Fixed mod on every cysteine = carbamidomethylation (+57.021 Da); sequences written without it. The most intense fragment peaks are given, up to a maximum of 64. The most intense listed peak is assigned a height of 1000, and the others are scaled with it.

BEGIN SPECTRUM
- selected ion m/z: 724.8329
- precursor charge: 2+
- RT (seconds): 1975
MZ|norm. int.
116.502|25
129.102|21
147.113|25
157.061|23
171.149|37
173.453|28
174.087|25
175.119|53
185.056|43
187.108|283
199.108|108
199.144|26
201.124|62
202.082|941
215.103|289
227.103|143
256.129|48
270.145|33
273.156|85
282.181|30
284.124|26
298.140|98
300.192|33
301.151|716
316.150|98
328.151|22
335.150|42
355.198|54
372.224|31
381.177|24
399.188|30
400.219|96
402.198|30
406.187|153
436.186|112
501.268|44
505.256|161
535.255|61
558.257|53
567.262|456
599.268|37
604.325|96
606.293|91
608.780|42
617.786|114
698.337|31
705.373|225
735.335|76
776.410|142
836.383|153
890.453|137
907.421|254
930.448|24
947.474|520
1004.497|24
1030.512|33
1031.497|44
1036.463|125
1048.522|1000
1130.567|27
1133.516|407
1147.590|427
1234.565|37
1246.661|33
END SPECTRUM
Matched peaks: 147.113 y1 | 436.186 y3 | 535.255 y4 | 606.293 y5 | 735.335 y6 | 836.383 y7 | 907.421 y8 | 1036.463 y9 | 1133.516 y10 | 567.262 y10^2 | 1234.565 y11 | 617.786 y11^2 | 215.103 b2 | 316.150 b3 | 129.102 y1-H2O | 558.257 y10-H2O^2 | 608.780 y11-H2O^2 | 298.140 b3-H2O | 187.108 a2 | 328.151 TPE internal | 399.188 TPEA internal | 599.268 PEATEA internal
Likeliest peptide: DVTPEATEAVCEK
Confidence: very strong
Modifications: only the fixed ones; Error: +0.8 ppm; Matched intensity: 33%; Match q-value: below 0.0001; Protein's organism: Sulfurospirillum multivorans; Neutral mass: 1447.651 Da
Probable co-eluting peptide: SNVVTGNATVVACR, 2+, precursor 724.37. Ions: 175.119 y1 | 202.082 b2 | 301.151 b3 | 335.150 y2 | 400.219 b4 | 406.187 y3 | 501.268 b5 | 505.256 y4 | 604.325 y5 | 705.373 y6 | 776.410 y7 | 890.453 y8 | 947.474 y9 | 1048.522 y10 | 1147.590 y11 | 1246.661 y12

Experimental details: Species listed for the study: Sulfurospirillum multivorans and Sulfurospirillum cavolei NBRC 109482. Peptides were produced with trypsin as the protease. Mass spectrometer Orbitrap Fusion, fragmentation HCD.